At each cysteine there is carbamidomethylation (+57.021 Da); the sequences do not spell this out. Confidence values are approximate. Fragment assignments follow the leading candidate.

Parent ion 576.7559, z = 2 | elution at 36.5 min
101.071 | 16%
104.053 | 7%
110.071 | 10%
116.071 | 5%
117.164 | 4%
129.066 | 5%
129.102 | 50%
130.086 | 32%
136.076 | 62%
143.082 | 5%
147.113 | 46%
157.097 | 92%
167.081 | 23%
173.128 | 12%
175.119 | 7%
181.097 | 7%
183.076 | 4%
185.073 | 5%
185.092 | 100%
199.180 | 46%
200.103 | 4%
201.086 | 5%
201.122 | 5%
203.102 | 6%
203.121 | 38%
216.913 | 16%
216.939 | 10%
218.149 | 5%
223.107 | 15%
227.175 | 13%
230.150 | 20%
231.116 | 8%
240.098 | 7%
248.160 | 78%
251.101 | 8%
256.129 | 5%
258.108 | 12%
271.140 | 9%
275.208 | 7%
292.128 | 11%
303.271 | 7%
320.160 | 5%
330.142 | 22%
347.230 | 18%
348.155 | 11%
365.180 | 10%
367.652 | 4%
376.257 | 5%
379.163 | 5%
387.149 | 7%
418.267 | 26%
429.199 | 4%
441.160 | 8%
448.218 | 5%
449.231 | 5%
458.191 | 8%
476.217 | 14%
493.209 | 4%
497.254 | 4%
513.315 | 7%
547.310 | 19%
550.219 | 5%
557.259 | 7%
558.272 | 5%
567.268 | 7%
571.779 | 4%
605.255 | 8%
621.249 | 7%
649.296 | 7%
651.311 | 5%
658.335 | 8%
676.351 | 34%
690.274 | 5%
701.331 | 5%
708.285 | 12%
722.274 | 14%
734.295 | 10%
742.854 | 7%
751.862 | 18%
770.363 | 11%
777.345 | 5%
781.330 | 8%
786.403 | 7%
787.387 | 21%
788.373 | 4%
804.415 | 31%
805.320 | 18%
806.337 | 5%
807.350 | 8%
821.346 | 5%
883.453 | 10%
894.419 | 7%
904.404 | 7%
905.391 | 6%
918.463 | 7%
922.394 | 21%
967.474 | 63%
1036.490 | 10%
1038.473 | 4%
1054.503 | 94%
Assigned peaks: y1 +K 147.113, y2 +A 218.149, y4 +CD 493.209, y6 +ND 722.274, y7 +V 821.346, y8 +T 922.394, b2 +MV 231.116, y1-H2O 129.102, y1-NH3 130.086, y2-NH3 201.122, a2 203.121, imm(M) 104.053
Suggested sequence: MVTVNDCDAK
Confidence: highly likely, 90%
Next best: none close
Modified residues: only the fixed ones
Precursor mass error: +1.9 ppm
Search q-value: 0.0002
Protein match: Sodium- and chloride-dependent GABA transporter 3 (SLC6A11, P48066)
Residues: 606-615

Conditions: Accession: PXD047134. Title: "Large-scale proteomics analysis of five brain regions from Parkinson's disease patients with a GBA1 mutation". The sample was taken from Homo sapiens. Experimental condition: material: brain tissue; clinical group: idiopathic Parkinson's disease. The sample was digested using trypsin. Data were collected with HCD fragmentation on Q Exactive HF.